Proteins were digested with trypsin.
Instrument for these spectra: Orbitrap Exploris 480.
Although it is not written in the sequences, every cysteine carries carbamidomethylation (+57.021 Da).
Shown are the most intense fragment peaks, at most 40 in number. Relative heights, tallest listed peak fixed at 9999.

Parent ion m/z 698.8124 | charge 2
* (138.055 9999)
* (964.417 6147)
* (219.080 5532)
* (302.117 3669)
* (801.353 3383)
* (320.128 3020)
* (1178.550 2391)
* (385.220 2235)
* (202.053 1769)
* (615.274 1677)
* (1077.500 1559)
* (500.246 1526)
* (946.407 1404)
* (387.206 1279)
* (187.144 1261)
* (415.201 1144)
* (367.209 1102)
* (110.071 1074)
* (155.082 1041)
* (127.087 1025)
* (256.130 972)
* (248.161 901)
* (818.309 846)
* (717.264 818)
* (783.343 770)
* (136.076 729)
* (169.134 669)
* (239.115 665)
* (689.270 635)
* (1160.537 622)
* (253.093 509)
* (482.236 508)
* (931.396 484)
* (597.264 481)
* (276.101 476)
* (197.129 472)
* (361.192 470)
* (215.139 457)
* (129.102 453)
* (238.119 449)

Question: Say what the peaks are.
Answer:
- 248.161: y2
- 385.220: y3
- 500.246: y4
- 615.274: y5
- 801.353: y6
- 964.417: y7
- 1077.500: y8
- 1178.550: y9
- 219.080: b2
- 320.128: b3
- 129.102: y1-H2O
- 367.209: y3-H2O
- 482.236: y4-H2O
- 597.264: y5-H2O
- 783.343: y6-H2O
- 946.407: y7-H2O
- 1160.537: y9-H2O
- 155.082: b2-CH4SO
- 256.130: b3-CH4SO
- 302.117: b3-H2O
- 415.201: b4-H2O
- 187.144: int. TI-CO
- 197.129: int. TI-H2O
- 215.139: int. TI
- 239.115: int. HT
- 253.093: int. DH
- 110.071: imm H
- 136.076: imm Y

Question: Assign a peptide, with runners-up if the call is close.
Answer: AM[Oxidation]TIYWDDHTK [very strong, 99%]

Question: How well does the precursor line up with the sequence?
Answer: Referenced to the computed m/z of 698.8137, the error is -1.9 ppm.

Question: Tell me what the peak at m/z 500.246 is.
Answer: m/z 500.246 corresponds to y4, i.e. the last 4 residues (DHTK), charge 1+.

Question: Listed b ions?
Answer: b2 and b3.